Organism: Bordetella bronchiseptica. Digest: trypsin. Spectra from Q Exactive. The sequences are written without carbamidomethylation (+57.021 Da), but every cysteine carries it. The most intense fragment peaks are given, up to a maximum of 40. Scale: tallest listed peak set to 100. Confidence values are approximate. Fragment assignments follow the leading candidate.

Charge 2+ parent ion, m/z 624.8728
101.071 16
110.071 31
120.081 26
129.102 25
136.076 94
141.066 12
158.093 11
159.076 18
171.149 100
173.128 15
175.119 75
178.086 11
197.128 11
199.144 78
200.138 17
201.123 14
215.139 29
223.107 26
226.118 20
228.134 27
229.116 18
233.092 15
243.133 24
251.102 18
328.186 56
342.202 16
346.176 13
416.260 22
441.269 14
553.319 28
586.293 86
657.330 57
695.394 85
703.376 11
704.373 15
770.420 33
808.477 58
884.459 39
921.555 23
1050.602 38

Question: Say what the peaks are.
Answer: 175.12 [y1], 416.26 [y4], 553.32 [y5], 695.39 [y7], 808.48 [y8], 921.56 [y9], 1050.60 [y10], 199.14 [b2], 328.19 [b3], 441.27 [b4], 158.09 [y1-17], 171.15 [a2], 201.12 [int(VE-28)], 215.14 [int(EL-28)], 229.12 [int(VE)], 243.13 [int(EL)], 342.20 [int(VEL)], 110.07 [Imm-H]

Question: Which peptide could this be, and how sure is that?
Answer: VVELLAAHGLAR
Confidence: 0.99

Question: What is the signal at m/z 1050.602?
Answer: At m/z 1050.602: y10, corresponding to the last 10 residues (ELLAAHGLAR), charge 1+.